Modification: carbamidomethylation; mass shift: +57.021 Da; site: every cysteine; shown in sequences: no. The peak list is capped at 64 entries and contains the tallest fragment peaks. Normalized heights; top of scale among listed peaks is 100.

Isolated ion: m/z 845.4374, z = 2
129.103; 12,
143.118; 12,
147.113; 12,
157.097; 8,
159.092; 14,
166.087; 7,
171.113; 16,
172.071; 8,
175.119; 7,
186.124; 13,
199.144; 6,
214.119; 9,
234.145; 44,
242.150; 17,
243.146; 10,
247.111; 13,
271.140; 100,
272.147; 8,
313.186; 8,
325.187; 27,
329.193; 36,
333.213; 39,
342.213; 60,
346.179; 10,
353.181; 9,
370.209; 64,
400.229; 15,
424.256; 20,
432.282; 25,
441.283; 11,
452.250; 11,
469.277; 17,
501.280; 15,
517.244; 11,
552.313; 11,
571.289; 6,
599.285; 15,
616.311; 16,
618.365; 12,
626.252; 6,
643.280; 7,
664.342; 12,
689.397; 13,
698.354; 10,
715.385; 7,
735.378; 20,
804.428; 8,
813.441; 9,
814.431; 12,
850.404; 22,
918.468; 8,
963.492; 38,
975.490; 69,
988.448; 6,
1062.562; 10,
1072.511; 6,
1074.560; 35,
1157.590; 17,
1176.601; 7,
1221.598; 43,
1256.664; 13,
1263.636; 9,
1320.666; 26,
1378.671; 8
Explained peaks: {"129.103": "a2", "147.113": "y1", "157.097": "b2", "159.092": "immonium W", "172.071": "int. GN", "186.124": "int. NV-CO", "199.144": "int. VV", "214.119": "int. NV", "234.145": "y2", "243.146": "a3", "247.111": "int. VM(ox)", "271.140": "b3", "313.186": "int. NVV", "333.213": "y3", "342.213": "a4", "346.179": "int. VVM(ox)", "353.181": "b4-NH3", "370.209": "b4", "432.282": "y4", "441.283": "a5", "452.250": "b5-NH3", "469.277": "b5", "552.313": "b6-CH4SO", "599.285": "b6-NH3", "616.311": "b6", "618.365": "y5", "689.397": "y6", "698.354": "b7-NH3", "715.385": "b7", "804.428": "y7", "813.441": "p-CH4SO++", "918.468": "y8", "975.490": "y9", "1072.511": "b11", "1074.560": "y10", "1157.590": "y11-CH4SO", "1221.598": "y11", "1256.664": "y12-CH4SO", "1320.666": "y12"}
Proposed peptides:
  VGNVVM(ox)VGNDAWVVSK (almost certain, 99%)
Elemental formula: C74H120N20O23S | Matched intensity: 70% | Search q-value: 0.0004 | Measured neutral mass: 1688.860 Da | Stretches of unproven order: V1-G2

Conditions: Species listed for the study: Homo sapiens and Burkholderia thailandensis. Sample conditions: extract: total lysate (input); fraction: gel band 10. Enzymatic digestion was performed using trypsin. Spectra from Q Exactive.